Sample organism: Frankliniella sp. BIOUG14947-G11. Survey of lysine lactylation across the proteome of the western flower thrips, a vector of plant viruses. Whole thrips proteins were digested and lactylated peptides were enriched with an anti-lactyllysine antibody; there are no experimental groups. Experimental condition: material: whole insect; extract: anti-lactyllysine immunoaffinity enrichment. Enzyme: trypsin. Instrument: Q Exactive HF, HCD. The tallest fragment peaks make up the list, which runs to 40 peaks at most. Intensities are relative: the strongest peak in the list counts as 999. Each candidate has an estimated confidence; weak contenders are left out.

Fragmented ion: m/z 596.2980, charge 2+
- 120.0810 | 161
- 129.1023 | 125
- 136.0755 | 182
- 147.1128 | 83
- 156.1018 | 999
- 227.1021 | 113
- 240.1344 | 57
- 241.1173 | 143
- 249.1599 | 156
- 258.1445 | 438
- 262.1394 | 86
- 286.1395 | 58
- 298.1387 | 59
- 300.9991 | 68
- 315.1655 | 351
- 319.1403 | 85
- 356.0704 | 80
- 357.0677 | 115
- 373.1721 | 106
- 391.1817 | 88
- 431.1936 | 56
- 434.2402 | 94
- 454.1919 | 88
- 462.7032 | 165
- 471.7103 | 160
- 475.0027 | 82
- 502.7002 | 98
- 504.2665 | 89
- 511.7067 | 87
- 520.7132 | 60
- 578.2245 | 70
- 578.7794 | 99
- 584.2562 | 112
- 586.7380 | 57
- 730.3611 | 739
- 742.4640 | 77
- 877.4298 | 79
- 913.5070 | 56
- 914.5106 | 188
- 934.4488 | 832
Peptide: GK(+72.02)GFPEIEDK (strong, 90%)
Mods: lactylation on K2
Elemental formula: C53H82N12O19
Theoretical neutral mass: 1190.5819 Da
Error: -0.4 ppm
Cleavages seen: 7 of 9
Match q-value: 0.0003
From protein: transketolase (LOC113216888, A0A6J1TID0)
Residues whose order the peaks leave open: G1-K2, P5-E6
Interpreted peaks: y8 (934.4488), y6 (730.3611), b2 (258.1445), b3 (315.1655), immonium F (120.0810), b2-NH3 (241.1173), y1-H2O (129.1023), int. PE (227.1021), int. PEIED (584.2562), y3-H2O (373.1721), y4 (504.2665), y3 (391.1817), y2 (262.1394), y1 (147.1128), y7 (877.4298), b3-NH3 (298.1387), b2-H2O (240.1344), int. GFPE (431.1936)